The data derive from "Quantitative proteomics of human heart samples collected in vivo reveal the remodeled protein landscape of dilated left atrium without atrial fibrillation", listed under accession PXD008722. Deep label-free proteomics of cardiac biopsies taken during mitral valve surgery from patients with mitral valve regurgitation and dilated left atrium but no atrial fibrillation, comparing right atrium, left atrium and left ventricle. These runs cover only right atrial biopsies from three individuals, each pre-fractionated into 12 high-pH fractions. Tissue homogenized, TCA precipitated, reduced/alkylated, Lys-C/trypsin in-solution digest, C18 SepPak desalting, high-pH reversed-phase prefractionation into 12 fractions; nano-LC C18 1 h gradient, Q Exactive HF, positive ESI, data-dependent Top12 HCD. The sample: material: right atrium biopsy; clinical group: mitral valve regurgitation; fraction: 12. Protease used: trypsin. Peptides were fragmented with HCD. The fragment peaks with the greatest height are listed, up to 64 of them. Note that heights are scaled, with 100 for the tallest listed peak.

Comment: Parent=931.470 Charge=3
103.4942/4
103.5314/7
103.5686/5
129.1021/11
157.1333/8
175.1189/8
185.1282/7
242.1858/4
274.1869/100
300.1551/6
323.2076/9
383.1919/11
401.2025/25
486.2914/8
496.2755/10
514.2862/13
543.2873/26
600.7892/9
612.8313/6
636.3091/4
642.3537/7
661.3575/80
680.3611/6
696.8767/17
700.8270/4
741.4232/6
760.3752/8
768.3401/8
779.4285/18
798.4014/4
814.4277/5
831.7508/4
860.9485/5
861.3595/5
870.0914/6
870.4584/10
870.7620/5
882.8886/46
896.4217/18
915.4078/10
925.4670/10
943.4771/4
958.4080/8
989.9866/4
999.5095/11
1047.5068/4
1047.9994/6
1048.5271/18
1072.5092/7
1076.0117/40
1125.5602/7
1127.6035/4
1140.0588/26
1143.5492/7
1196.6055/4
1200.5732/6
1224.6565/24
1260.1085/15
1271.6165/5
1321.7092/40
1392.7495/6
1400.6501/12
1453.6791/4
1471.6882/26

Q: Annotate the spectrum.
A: {"a2": 157.1333, "y1": 175.1189, "b2": 185.1282, "LK internal": 242.1858, "y2": 274.1869, "b3": 300.1551, "PPK internal": 323.2076, "b4-H2O": 383.1919, "b4": 401.2025, "a5": 486.2914, "b5-H2O": 496.2755, "b5": 514.2862, "y5": 543.2873, "b12++": 600.7892, "y11++": 612.8313, "b13++": 636.3091, "y6": 642.3537, "y12++": 661.3575, "PPKEEV internal": 680.3611, "y13++": 696.8767, "b14++": 700.8270, "y7": 741.4232, "b8": 814.4277, "y24+++": 831.7508, "y17++": 860.9485, "y25+++": 870.0914, "y8": 870.4584, "y18++": 925.4670, "b9": 943.4771, "y19++": 989.9866, "y9": 999.5095, "y20++": 1047.5068, "y20++ 13C": 1047.9994, "b10": 1072.5092, "b22++": 1125.5602, "y10": 1127.6035, "y22++": 1140.0588, "b11": 1143.5492, "y23++": 1196.6055, "b12": 1200.5732, "y11": 1224.6565, "b25++": 1260.1085, "b13": 1271.6165, "y12": 1321.7092, "y13": 1392.7495, "b14": 1400.6501, "b15-H2O": 1453.6791, "b15": 1471.6882}

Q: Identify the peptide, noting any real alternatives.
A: ALDTLKGDEEAGAEAPPKEEVVPGDVR
Confidence: very strong, 99%
Next best: none